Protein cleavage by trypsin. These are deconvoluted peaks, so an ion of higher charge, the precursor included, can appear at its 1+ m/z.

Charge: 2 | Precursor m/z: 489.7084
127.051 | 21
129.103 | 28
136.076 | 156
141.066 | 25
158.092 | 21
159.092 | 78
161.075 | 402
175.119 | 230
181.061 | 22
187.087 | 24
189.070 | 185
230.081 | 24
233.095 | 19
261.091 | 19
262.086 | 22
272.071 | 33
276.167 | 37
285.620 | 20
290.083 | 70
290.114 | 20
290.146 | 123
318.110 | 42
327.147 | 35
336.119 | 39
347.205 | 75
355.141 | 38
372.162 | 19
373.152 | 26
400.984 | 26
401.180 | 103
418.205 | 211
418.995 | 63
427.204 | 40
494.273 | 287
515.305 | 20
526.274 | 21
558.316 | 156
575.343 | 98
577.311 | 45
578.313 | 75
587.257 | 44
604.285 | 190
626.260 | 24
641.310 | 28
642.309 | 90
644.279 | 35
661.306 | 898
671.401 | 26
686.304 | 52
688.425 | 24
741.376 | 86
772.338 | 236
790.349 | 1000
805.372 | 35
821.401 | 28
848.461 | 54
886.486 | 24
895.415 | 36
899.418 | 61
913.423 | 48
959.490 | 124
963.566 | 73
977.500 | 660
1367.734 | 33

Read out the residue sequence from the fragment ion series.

Precursor m/z = 489.7084, charge = 2+, neutral mass = 977.402 Da.

y ladder as read from the C-terminus, with water plus a proton (19.018) as the base:
y1 175.119: +156.101 = R
y2 290.146: +115.027 = D
y3 418.205: +128.059 = Q
y4 604.285: +186.080 = W
y5 661.306: +57.021 = G
y6 790.349: +129.043 = E
What remains between the final y ion and the whole peptide (MH+)? 188.06 = a gap (could be G + M, or S + T, in either order)

From the N-terminus, the b series, with one proton (1.007) as its origin:
b2 189.070: +188.063 = a gap (could be G + M, or S + T, in either order)
b3 318.110: +129.040 = E

The steps fix <gap 188.063>EGWQDR, where a mass stands for residues that they leave open.

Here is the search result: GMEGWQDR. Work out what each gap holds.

- GM: calculated 188.062, observed 188.063
Total: 977.403 Da calculated, 977.402 Da from the precursor.

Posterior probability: 99%
Ion assignments: 175.119 (y1); 290.146 (y2); 418.205 (y3); 604.285 (y4); 661.306 (y5); 790.349 (y6); 189.070 (b2); 318.110 (b3); 158.092 (y1-NH3); 401.180 (y3-NH3); 587.257 (y4-NH3); 644.279 (y5-NH3); 772.338 (y6-H2O); 161.075 (a2); 290.114 (a3); 233.095 (int. ME-CO); 261.091 (int. ME); 355.141 (int. EGW-H2O); 373.152 (int. EGW); 159.092 (immonium W)